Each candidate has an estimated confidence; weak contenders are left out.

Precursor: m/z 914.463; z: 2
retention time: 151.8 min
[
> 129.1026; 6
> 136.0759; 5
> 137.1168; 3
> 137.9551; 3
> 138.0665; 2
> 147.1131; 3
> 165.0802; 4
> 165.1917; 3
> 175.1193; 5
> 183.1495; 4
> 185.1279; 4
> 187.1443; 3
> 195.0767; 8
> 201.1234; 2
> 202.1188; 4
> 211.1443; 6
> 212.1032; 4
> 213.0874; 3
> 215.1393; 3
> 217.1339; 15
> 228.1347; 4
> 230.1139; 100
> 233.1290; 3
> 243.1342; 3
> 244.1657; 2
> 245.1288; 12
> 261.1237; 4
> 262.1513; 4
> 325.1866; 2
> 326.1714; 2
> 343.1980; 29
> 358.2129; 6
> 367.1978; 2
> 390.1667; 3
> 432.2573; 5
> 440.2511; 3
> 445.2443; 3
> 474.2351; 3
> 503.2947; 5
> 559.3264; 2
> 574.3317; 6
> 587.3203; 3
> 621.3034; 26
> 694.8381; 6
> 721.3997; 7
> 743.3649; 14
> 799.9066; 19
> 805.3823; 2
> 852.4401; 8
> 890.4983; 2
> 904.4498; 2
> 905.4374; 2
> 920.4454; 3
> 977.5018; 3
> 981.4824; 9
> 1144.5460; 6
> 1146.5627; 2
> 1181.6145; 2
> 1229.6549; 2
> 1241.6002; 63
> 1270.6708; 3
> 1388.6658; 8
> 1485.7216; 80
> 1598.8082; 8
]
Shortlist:
* TQLPFPYEMFAAGISR	0.99
Molecular formula: C85H126N20O23S; Theoretical neutral mass: 1826.9025 Da; Explained intensity: 86%; Protein match: Protein misato (mst, O01939); Protein positions: 475-490; Protein's organism: Drosophila melanogaster; Measured neutral mass: 1826.911 Da
Fragment assignments: 175.12 y1 | 262.15 y2 | 432.26 y4 | 503.29 y5 | 574.33 y6 | 721.40 y7 | 852.44 y8 | 981.48 y9 | 1144.55 y10 | 1241.60 y11 | 621.30 y11++ | 1388.67 y12 | 694.84 y12++ | 1485.72 y13 | 743.36 y13++ | 1598.81 y14 | 799.91 y14++ | 230.11 b2 | 343.20 b3 | 440.25 b4 | 587.32 b5 | 358.21 y3-NH3 | 212.10 b2-H2O | 213.09 b2-NH3 | 325.19 b3-H2O | 326.17 b3-NH3 | 202.12 a2 | 559.33 a5 | 183.15 int LP-CO | 201.12 int IS | 211.14 int LP | 217.13 int PF-CO | 233.13 int PY-CO | 245.13 int PF | 261.12 int PY | 390.17 int PYE | 136.08 Y immonium

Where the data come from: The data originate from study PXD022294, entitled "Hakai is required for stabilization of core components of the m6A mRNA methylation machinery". Sampled organism(s): Drosophila melanogaster. Sample details: strain: S2R+; material: cells; silac mix: Hakai knockdown (heavy) vs lacZ control knockdown (light), forward. Cleaved with trypsin. Instrument: Q Exactive Plus, HCD.